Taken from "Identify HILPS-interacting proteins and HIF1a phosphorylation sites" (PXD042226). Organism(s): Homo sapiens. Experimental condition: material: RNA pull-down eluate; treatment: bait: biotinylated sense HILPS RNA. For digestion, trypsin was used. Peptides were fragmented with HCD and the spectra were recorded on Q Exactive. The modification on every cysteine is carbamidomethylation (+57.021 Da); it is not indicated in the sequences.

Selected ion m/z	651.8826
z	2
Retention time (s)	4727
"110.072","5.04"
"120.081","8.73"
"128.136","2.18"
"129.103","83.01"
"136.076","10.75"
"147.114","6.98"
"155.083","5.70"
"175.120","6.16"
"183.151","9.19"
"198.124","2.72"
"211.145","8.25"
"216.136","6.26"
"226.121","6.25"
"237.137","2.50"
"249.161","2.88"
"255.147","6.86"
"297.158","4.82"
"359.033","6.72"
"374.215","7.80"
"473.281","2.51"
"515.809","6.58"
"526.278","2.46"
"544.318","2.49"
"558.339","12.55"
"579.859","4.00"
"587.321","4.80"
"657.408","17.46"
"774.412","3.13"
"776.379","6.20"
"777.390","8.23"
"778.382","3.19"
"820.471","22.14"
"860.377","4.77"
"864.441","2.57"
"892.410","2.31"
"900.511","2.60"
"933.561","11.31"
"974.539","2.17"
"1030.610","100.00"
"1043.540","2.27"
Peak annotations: 175.120 y1 +R | 374.215 y3 +AQ | 558.339 y5 +AL | 657.408 y6 +V | 820.471 y7 +Y | 933.561 y8 +L | 1030.610 y9 +P | 515.809 y9++ | 579.859 y10++ +K | 255.147 b3-H2O | 183.151 internal PL-CO | 198.124 internal SK-H2O | 211.145 internal PL | 216.136 internal SK | 473.281 internal PLYV | 544.318 internal PLYVA | 136.076 immonium Y
Candidate: GSKPLYVALAQR [secure]
Mods: none; Formula: C59H99N17O16; Error: +3.9 ppm; Explained intensity: 57%; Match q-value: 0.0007; Protein: Polyadenylate-binding protein 4 (PABPC4, Q13310); Location: 359-370; Organism: Homo sapiens; Measured neutral mass: 1301.751 Da; Termini: one end was not made by the enzyme; Stretches of unproven order: G1-S2, A8-L9, A10-Q11